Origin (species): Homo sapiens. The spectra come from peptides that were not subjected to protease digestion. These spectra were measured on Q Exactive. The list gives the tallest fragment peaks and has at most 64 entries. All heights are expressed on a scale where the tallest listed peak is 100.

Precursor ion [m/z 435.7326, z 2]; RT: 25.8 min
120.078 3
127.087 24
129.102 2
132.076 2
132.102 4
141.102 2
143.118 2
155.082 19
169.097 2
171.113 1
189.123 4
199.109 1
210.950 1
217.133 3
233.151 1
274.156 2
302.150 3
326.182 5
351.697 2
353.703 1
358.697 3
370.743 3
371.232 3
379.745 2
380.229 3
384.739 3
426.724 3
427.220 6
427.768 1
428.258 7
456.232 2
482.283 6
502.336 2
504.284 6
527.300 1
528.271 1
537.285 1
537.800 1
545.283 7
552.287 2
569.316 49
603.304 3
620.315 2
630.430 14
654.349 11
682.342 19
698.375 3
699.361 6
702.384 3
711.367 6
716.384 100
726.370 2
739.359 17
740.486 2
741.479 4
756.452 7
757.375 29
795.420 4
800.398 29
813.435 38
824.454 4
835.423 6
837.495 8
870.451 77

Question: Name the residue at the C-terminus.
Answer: The residue is leucine or isoleucine (L/I).

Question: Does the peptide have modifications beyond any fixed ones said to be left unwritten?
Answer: No reportable modification.

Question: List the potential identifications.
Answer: GPFSRHGL [almost certain]

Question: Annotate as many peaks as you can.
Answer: 120.078: imm. F, 127.087: a2, 132.102: y1, 155.082: b2, 171.113: y2-H2O, 189.123: y2, 274.156: a3, 302.150: b3, 326.182: y3, 358.697: y6^2, 426.724: p-H2O^2, 427.220: p-NH3^2, 482.283: y4, 528.271: internal FSRH, 545.283: b5, 552.287: y5-NH3, 569.316: y5, 654.349: a6, 682.342: b6, 698.375: y6-H2O, 699.361: y6-NH3, 711.367: a7, 716.384: y6, 739.359: b7, 795.420: y7-H2O, 813.435: y7